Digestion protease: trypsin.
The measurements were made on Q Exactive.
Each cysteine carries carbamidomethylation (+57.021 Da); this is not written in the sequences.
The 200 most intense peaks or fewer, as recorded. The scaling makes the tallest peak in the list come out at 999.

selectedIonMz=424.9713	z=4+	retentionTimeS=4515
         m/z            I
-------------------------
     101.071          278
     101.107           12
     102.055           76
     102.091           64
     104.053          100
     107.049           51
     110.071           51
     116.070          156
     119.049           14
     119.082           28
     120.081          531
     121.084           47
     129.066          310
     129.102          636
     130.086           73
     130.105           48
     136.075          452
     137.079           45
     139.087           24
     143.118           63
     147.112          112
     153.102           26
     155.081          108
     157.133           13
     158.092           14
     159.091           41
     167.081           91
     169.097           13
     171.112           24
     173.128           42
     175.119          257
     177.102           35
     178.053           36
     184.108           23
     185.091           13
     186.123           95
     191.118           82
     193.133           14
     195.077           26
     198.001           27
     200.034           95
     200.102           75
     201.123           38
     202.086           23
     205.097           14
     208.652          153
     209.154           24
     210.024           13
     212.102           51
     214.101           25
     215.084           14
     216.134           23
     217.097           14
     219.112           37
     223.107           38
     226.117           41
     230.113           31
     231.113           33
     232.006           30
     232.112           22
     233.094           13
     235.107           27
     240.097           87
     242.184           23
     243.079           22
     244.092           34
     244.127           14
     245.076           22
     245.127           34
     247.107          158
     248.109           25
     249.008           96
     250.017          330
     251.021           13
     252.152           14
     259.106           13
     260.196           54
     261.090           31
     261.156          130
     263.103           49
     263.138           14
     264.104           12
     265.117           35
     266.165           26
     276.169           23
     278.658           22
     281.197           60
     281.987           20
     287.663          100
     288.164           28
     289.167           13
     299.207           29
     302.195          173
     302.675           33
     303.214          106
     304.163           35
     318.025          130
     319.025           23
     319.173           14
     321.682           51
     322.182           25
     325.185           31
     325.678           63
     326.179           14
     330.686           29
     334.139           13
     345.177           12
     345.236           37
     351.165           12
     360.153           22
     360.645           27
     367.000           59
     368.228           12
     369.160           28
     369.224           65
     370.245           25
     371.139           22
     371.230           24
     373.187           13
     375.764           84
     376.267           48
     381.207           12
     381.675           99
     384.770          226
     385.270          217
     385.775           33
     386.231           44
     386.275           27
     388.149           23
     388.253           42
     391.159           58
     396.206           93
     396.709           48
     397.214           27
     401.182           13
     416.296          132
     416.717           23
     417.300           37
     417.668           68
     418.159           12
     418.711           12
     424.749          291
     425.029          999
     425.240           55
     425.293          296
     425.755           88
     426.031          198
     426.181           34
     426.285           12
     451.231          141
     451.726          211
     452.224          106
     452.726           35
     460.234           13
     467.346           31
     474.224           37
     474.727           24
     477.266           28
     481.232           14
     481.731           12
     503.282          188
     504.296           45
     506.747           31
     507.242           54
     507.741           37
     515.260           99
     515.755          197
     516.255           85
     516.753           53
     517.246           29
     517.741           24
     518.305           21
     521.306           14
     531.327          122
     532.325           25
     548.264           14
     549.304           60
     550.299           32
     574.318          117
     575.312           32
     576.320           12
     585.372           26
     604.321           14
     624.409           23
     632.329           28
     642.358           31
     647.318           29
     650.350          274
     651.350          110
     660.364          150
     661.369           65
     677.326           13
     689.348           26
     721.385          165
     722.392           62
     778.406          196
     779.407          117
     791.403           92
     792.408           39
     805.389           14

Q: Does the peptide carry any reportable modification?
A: None.

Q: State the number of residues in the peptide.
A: Residue count: 14.

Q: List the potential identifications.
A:
- GKLSYTQQMEDLKR (prob. 0.99)

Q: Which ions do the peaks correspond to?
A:
- 101.071: immonium Q
- 101.107: immonium K
- 102.055: immonium E
- 104.053: immonium M
- 136.075: immonium Y
- 137.079: immonium Y isotope
- 158.092: y1-NH3
- 169.097: b2-NH3
- 175.119: y1
- 186.123: b2
- 208.652: y3 2+
- 209.154: y3 2+ isotope
- 266.165: y4 2+
- 281.197: b3-H2O
- 299.207: b3
- 303.214: y2
- 321.682: y5-H2O 2+
- 322.182: y5-H2O 2+ isotope
- 325.678: b6 2+
- 326.179: b6 2+ isotope
- 330.686: y5 2+
- 368.228: b4-H2O
- 396.206: y6 2+
- 396.709: y6 2+ isotope
- 397.214: y6 2+ 2nd isotope
- 416.296: y3
- 417.300: y3 isotope
- 451.231: y7-H2O 2+
- 451.726: y7-NH3 2+
- 452.224: y7-NH3 2+ isotope
- 452.726: y7-NH3 2+ 2nd isotope
- 460.234: y7 2+
- 515.260: y8-H2O 2+
- 515.755: y8-NH3 2+
- 516.255: y8-NH3 2+ isotope
- 516.753: y8-NH3 2+ 2nd isotope
- 521.306: a5
- 531.327: y4
- 532.325: y4 isotope
- 549.304: b5
- 642.358: y5-H2O
- 647.318: y10-H2O 2+
- 650.350: b6
- 651.350: b6 isotope
- 660.364: y5
- 661.369: y5 isotope
- 778.406: b7
- 779.407: b7 isotope
- 791.403: y6
- 792.408: y6 isotope

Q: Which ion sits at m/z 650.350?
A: Peak at m/z 650.350, assigned b6: the first 6 residues (GKLSYT), charge 1+.

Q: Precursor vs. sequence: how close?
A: By calculation the m/z is 424.9726, which means an error of -3.1 ppm.

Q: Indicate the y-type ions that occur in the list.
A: y1, y2, y3, y4, y5, y6 and y7.